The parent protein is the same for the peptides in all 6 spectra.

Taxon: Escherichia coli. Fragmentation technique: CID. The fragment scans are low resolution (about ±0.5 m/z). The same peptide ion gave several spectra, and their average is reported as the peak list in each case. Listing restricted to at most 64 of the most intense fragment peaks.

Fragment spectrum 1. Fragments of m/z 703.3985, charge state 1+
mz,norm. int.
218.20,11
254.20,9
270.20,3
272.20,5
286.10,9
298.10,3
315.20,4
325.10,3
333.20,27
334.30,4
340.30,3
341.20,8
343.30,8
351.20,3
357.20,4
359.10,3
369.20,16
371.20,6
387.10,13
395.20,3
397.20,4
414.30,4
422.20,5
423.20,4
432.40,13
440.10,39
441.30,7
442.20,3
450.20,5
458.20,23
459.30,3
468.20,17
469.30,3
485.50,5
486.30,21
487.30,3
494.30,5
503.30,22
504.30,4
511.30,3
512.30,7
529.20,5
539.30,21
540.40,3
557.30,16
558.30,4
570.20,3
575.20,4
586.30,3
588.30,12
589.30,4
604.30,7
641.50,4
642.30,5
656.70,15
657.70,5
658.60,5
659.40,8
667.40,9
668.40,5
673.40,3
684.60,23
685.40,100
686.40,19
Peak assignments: 218.20 y(2); 333.20 y(3); 503.30 y(5); 486.30 b(5); 557.30 b(6); 468.20 b(5)-H2O; 539.30 b(6)-H2O; 343.30 a(4); 458.20 a(5); 685.40 precursor-H2O; 469.30 b(5)-H2O iso1; 487.30 b(5) iso1; 504.30 y(5) iso1; 540.40 b(6)-H2O iso1; 558.30 b(6) iso1
ID: VTAVDAK
Confidence: 0.99

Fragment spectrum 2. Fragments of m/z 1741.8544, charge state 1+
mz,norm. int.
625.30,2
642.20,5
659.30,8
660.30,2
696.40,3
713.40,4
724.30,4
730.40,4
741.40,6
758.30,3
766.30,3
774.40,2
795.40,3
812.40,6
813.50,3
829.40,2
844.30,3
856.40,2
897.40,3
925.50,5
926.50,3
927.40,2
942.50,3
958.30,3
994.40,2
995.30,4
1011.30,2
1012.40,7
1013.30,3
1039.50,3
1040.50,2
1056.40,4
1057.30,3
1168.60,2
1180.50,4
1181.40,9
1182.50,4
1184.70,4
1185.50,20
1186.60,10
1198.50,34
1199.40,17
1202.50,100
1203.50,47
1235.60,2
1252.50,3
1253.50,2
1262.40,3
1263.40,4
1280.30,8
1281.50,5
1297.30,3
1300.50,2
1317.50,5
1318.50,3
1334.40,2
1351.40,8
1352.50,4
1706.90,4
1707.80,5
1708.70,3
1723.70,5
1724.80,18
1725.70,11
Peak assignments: 1202.50 y(10); 1198.50 b(10); 1185.50 y(10)-NH3; 766.30 b(7)-H2O; 994.40 b(9)-H2O; 1180.50 b(10)-H2O; 1724.80 precursor-NH3; 1186.60 y(10)-NH3 iso1; 1199.40 b(10) iso1; 1203.50 y(10) iso1
ID: Q(pyro)LAEDPFNNWVALNK
Confidence: 0.99

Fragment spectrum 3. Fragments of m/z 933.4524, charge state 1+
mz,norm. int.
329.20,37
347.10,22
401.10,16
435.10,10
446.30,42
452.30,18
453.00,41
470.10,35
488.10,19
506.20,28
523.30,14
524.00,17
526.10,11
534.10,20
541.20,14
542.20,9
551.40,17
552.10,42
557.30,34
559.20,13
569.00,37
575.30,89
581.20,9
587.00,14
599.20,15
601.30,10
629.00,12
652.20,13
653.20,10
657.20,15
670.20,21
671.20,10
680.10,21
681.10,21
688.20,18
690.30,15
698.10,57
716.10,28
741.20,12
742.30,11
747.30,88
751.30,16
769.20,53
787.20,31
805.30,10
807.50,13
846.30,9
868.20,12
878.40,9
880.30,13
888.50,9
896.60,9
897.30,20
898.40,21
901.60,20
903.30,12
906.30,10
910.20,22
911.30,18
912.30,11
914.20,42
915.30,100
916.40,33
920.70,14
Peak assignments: 347.10 y(3); 446.30 y(4); 575.30 y(5); 690.30 y(6); 747.30 y(7); 846.30 y(8); 488.10 b(5); 716.10 b(7); 787.20 b(8); 557.30 y(5)-H2O; 470.10 b(5)-H2O; 569.00 b(6)-H2O; 698.10 b(7)-H2O; 769.20 b(8)-H2O; 559.20 a(6); 915.30 precursor-H2O
ID: SVGDEVEAK
Confidence: 0.99

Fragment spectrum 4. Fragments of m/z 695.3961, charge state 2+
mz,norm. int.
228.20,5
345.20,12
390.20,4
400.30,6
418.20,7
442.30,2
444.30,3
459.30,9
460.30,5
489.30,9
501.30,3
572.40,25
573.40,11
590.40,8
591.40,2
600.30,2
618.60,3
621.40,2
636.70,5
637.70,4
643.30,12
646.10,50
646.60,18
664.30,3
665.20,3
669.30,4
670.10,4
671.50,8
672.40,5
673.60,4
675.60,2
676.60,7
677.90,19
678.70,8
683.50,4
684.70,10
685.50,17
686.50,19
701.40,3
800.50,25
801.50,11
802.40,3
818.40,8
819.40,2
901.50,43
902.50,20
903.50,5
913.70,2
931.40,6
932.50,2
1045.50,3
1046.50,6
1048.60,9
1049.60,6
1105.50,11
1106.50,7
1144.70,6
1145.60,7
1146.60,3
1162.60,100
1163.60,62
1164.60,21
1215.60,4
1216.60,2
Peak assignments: 345.20 y(3); 459.30 y(4); 572.40 y(5); 701.40 y(6); 800.50 y(7); 901.50 y(8); 1048.60 y(9); 1105.50 y(10); 1162.60 y(11); 646.10 y(12)++; 228.20 b(2); 489.30 b(5); 590.40 b(6); 818.40 b(8); 931.40 b(9); 1045.50 b(10); 1215.60 b(12); 1144.70 y(11)-H2O; 1145.60 y(11)-NH3; 671.50 b(7)-H2O; 686.50 precursor-H2O++; 573.40 y(5) iso1; 591.40 b(6) iso1; 801.50 y(7) iso1; 819.40 b(8) iso1; 902.50 y(8) iso1; 932.50 b(9) iso1; 1049.60 y(9) iso1; 1106.50 y(10) iso1; 1146.60 y(11)-NH3 iso1; 1163.60 y(11) iso1; 1216.60 b(12) iso1
ID: VKGGFTVELNGIR
Confidence: 0.99

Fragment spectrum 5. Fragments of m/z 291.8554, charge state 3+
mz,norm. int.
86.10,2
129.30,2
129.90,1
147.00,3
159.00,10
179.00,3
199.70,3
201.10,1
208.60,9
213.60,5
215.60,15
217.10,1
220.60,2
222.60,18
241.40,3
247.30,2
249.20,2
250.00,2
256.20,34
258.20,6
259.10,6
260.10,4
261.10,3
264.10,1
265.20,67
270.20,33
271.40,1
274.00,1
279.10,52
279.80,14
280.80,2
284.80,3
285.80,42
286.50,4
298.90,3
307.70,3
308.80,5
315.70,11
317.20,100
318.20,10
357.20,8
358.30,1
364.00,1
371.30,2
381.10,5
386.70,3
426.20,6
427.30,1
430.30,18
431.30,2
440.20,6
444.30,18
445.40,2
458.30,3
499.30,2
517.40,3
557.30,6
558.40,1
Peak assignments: 147.00 y(1); 317.20 y(3); 159.00 y(3)++; 430.30 y(4); 215.60 y(4)++; 517.40 y(5); 308.80 y(6)++; 386.70 y(7)++; 258.20 b(2); 357.20 b(3); 444.30 b(4); 222.60 b(4)++; 557.30 b(5); 279.10 b(5)++; 307.70 b(6)++; 426.20 b(4)-H2O; 270.20 b(5)-H2O++; 285.80 precursor-H2O+++; 358.30 b(3) iso1; 427.30 b(4)-H2O iso1; 431.30 y(4) iso1; 445.40 b(4) iso1; 558.40 b(5) iso1
ID: TRVSLGLK
Confidence: 0.99

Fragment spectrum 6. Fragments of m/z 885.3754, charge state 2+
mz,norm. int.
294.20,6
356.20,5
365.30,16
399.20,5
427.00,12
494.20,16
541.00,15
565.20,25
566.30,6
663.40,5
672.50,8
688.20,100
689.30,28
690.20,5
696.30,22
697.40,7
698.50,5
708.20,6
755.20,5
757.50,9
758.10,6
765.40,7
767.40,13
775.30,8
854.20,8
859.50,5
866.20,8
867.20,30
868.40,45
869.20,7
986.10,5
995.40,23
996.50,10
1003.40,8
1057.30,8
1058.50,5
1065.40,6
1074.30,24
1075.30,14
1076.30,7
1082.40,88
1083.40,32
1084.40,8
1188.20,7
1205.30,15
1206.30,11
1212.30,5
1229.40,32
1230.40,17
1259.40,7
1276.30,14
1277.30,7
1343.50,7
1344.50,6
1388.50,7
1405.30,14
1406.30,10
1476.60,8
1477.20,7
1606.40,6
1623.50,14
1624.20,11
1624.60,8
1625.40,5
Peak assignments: 294.20 y(2); 365.30 y(3); 494.20 y(4); 565.20 y(5); 696.30 y(6); 767.40 y(7); 995.40 y(9); 1082.40 y(10); 1229.40 y(11); 1343.50 y(12); 672.50 y(12)++; 765.40 y(14)++; 356.20 b(3); 427.00 b(4); 541.00 b(5); 688.20 b(6); 775.30 b(7); 1003.40 b(9); 1074.30 b(10); 1205.30 b(11); 1276.30 b(12); 1405.30 b(13); 1476.60 b(14); 1623.50 b(15); 1065.40 y(10)-NH3; 1212.30 y(11)-NH3; 758.10 b(7)-NH3; 986.10 b(9)-NH3; 1057.30 b(10)-NH3; 1188.20 b(11)-NH3; 1259.40 b(12)-NH3; 1388.50 b(13)-NH3; 1606.40 b(15)-NH3; 399.20 a(4); 566.30 y(5) iso1; 689.30 b(6) iso1; 697.40 y(6) iso1; 996.50 y(9) iso1; 1058.50 b(10)-NH3 iso1; 1075.30 b(10) iso1; 1083.40 y(10) iso1; 1206.30 b(11) iso1; 1230.40 y(11) iso1; 1277.30 b(12) iso1; 1344.50 y(12) iso1; 1406.30 b(13) iso1
ID: Q(pyro)EDANFSNNAMAEAFK
Confidence: 0.99

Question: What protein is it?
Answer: Small ribosomal subunit protein bS1 (rpsA, P0AG67).

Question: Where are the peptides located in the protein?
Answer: VKGGFTVELNGIR (116-128), TRVSLGLK (253-260), QLAEDPFNNWVALNK (435-449), VTAVDAK (458-464), SVGDEVEAK (496-504), QEDANFSNNAMAEAFK (537-552).

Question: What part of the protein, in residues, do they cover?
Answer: The covered part amounts to 68 of 557 residues (12%).